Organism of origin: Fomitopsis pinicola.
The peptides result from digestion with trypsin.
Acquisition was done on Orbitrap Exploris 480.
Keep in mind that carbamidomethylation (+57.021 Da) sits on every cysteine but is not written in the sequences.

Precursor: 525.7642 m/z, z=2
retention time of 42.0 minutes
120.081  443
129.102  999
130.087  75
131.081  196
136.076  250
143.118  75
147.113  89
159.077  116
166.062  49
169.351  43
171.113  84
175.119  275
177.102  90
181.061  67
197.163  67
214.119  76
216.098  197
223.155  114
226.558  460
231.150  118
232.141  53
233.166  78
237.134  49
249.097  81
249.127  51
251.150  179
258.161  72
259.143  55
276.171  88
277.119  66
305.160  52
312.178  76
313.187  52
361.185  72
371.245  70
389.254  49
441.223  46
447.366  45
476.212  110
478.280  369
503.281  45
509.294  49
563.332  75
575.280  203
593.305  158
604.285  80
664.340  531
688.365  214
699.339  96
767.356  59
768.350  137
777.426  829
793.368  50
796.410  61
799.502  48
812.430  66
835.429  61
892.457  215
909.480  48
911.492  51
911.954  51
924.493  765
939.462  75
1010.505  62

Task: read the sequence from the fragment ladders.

The precursor appears at m/z 525.7642 with charge 2+; its neutral mass is 1049.514 Da.

y series, reading in from the C-terminus, initial value water plus a proton (19.018):
y1 175.119: +156.101 = R
y2 232.141: +57.022 = G
y3 361.185: +129.044 = E
y4 476.212: +115.027 = D
y5 575.280: +99.068 = V
y6 688.365: +113.085 = L/I
y7 835.429: +147.064 = F
y8 892.457: +57.028 = G
From: last y ion; to: whole peptide (MH+); difference: 158.06 = a mass that would fit A + S, or G + T

Series: b; read from: N-terminus; start: a proton (1.007):
b2 159.077: +158.070 = a mass that would fit A + S, or G + T
b3 216.098: +57.021 = G

The steps fix {158.070}GFLVDEGR, where a mass stands for residues that they leave open. I and L are not distinguished.

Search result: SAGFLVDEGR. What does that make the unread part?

158.070 Da is SA, whose residues add up to 158.069.
Whole peptide: calculated 1049.514 Da, measured 1049.514.

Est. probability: 0.99
Annotation:
| m/z | ion |
|---|---|
| 120.081 | immonium F |
| 131.081 | a2+ |
| 159.077 | b2+ |
| 175.119 | y1+ |
| 216.098 | b3+ |
| 232.141 | y2+ |
| 361.185 | y3+ |
| 476.212 | y4+ |
| 575.280 | y5+ |
| 688.365 | y6+ |
| 835.429 | y7+ |
| 892.457 | y8+ |
Further peaks fit a co-eluting peptide: LHVNVVVIGHVDSGK (3+, m/z 524.97): y1+ 147.113, b2+ 251.150, b5+ 563.332, y7+ 699.339, y8+ 812.430, y9+ 911.492